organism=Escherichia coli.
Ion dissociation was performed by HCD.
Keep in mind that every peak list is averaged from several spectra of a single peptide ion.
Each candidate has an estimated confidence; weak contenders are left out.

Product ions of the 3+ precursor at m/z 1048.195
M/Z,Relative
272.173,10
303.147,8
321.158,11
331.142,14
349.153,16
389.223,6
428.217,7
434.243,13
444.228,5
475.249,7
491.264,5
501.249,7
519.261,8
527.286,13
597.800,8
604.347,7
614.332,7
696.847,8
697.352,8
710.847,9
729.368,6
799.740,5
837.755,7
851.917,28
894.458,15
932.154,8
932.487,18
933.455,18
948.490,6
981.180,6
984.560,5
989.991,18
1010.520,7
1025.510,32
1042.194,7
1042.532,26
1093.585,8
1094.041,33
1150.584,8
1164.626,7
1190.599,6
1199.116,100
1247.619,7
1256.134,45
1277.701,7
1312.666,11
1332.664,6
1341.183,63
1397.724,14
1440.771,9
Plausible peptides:
#1 GGSFIGLNPIHALYPANPESASPYSPSSRR | good, 90%
Mods: none | Molecular formula: C140H212N40O43 | Calculated monoisotopic mass: 3141.5632 Da | Matched intensity: 79% | Bond coverage: 15 of 29 | Taxon: Escherichia coli
Fragment ions: 321.158 is a4, 331.142 is b4-H2O, 349.153 is b4, 444.228 is b5-H2O, 475.249 is y8++, 491.264 is a6, 501.249 is b6-H2O, 519.261 is b6, 597.800 is y11++, 614.332 is b7-H2O, 710.847 is y13++, 729.368 is b8-NH3, 851.917 is y16++, 933.455 is y17++, 981.180 is y27+++, 989.991 is y18++, 1025.510 is y19++, 1042.194 is precursor-H2O+++, 1042.532 is precursor-NH3+++, 1093.585 is b11, 1094.041 is y20++, 1150.584 is y21++, 1164.626 is b12, 1190.599 is y22-NH3++, 1199.116 is y22++, 1247.619 is y23-NH3++, 1256.134 is y23++, 1277.701 is b13, 1312.666 is y24++, 1332.664 is y25-NH3++, 1341.183 is y25++, 1397.724 is y26++, 1440.771 is b14